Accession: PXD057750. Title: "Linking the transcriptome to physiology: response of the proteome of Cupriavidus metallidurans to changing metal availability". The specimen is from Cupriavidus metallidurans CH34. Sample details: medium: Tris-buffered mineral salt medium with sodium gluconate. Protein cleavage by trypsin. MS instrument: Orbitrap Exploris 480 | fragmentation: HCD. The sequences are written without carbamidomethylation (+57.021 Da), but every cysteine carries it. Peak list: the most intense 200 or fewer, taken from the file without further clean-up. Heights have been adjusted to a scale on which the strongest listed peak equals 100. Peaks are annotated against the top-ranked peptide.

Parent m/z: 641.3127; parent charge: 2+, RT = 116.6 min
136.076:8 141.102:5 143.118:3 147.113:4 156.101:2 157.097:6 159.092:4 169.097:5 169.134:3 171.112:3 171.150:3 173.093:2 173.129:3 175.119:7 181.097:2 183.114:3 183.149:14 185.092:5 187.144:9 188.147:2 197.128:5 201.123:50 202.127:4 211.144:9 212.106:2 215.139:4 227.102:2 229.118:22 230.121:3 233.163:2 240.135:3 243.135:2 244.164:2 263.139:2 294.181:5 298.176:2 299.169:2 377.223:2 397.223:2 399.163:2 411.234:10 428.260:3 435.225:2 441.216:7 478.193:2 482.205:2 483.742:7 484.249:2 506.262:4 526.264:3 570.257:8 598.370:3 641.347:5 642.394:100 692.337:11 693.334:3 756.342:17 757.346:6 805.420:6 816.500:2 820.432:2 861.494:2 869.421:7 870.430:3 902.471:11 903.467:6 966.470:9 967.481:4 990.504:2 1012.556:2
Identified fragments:
* 147.113 = y1+
* 294.181 = y2+
* 441.216 = y3+
* 570.257 = y4+
* 756.342 = y5+
* 869.421 = y6+
* 966.470 = y7+
* 483.742 = y7++
* 229.118 = b2+
* 506.262 = y4-CH4SO+
* 692.337 = y5-CH4SO+
* 805.420 = y6-CH4SO+
* 902.471 = y7-CH4SO+
* 201.123 = a2+
* 157.097 = int. SP-CO
* 183.149 = int. PL-CO
* 185.092 = int. SP
* 211.144 = int. PL
* 298.176 = int. LSP
* 397.223 = int. PLW
* 526.264 = int. PLWE
* 159.092 = immonium W
* 202.127 = a2+ isotope
* 230.121 = b2+ isotope
* 484.249 = y7++ isotope
* 693.334 = y5-CH4SO+ isotope
* 757.346 = y5+ isotope
* 870.430 = y6+ isotope
* 903.467 = y7-CH4SO+ isotope
* 967.481 = y7+ isotope
Rank 1: DLSPLWEM[Oxidation]FK (0.99)
Theoretical neutral mass: 1280.6111 Da; Precursor error: -0.2 ppm; Matched intensity: 52%; Cleavages seen: 8 of 9; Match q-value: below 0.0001; From protein: Cysteine desulfurase IscS (iscS, Q1LPL5); Taxon: Cupriavidus metallidurans; Precursor neutral mass: 1280.611 Da